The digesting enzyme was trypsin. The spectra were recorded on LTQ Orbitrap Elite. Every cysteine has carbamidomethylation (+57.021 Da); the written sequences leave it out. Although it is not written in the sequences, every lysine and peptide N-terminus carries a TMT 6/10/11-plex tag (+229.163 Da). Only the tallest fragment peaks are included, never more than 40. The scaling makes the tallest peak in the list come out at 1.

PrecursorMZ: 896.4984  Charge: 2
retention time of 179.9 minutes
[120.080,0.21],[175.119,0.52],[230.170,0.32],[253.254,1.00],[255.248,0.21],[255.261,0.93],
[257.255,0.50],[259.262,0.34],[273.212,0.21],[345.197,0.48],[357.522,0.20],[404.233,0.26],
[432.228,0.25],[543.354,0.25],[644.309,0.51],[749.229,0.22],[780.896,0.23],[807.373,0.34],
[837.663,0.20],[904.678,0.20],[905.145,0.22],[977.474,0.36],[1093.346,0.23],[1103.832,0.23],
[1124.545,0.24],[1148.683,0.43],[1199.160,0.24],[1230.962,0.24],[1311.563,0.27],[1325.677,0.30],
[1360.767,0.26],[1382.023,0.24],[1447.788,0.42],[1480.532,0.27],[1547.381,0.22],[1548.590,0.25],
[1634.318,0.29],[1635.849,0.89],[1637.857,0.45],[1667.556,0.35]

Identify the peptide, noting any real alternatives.
* DSPDYLGFIGPILR, 99%

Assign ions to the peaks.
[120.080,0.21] [Imm-F],[175.119,0.52] [y1],[230.170,0.32] [cleaved tag],[253.254,1.00] [?],[255.248,0.21] [?],[255.261,0.93] [?],
[257.255,0.50] [?],[259.262,0.34] [?],[273.212,0.21] [?],[345.197,0.48] [b1],[357.522,0.20] [?],[404.233,0.26] [a2],
[432.228,0.25] [b2],[543.354,0.25] [?],[644.309,0.51] [b4],[749.229,0.22] [?],[780.896,0.23] [?],[807.373,0.34] [b5],
[837.663,0.20] [?],[904.678,0.20] [?],[905.145,0.22] [?],[977.474,0.36] [b7],[1093.346,0.23] [?],[1103.832,0.23] [?],
[1124.545,0.24] [b8],[1148.683,0.43] [y10],[1199.160,0.24] [?],[1230.962,0.24] [?],[1311.563,0.27] [?],[1325.677,0.30] [?],
[1360.767,0.26] [y12],[1382.023,0.24] [?],[1447.788,0.42] [y13],[1480.532,0.27] [?],[1547.381,0.22] [?],[1548.590,0.25] [?],
[1634.318,0.29] [?],[1635.849,0.89] [?],[1637.857,0.45] [?],[1667.556,0.35] [?]

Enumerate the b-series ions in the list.
b1, b2, b4, b5, b7 and b8.

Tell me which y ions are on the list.
y1, y10, y12 and y13.

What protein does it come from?
Hephaestin (MGAL_10B009401, A0A8B6EFS3), residues 77 to 90.

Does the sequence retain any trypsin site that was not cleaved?
None present.